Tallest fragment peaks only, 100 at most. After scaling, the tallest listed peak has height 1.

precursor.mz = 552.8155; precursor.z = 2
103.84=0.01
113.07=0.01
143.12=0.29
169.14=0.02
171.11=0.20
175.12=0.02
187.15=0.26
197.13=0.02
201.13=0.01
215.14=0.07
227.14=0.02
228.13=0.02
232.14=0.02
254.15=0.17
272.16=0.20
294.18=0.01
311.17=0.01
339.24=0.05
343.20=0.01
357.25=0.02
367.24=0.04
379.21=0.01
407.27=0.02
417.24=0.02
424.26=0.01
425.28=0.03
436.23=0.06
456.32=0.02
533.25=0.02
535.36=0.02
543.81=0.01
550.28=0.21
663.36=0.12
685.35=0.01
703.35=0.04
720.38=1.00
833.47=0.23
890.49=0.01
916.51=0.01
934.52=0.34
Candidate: AVTIGINGFGR, 0.99
Modified residues: none
Error: +7.0 ppm
Backbone bonds with an ion: 9 of 10
Peak annotations: 143.12 a2, 171.11 b2, 175.12 y1, 187.15 int. TI-28, 197.13 int. TI-18, 201.13 int. VT, 215.14 int. TI, 228.13 int. IN, 232.14 y2, 254.15 b3-18, 272.16 b3, 367.24 b4-18, 379.21 y3, 417.24 y8^2, 424.26 b5-18, 436.23 y4, 533.25 y5-17, 543.81 precursor-18^2, 550.28 y5, 663.36 y6, 703.35 y7-17, 720.38 y7, 833.47 y8, 916.51 y9-18, 934.52 y9

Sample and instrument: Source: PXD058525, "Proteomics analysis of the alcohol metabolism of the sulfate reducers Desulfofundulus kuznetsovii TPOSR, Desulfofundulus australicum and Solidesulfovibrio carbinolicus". Sample details: material: cells; genotype: wild type; treatment: electron donor: ethanol; dose: 20 mM; medium: sulfate basal medium with cobalt and vitamin B12; time: mid-exponential phase. The protease used was trypsin. The spectra come from Orbitrap Exploris 480, and fragmentation was by HCD.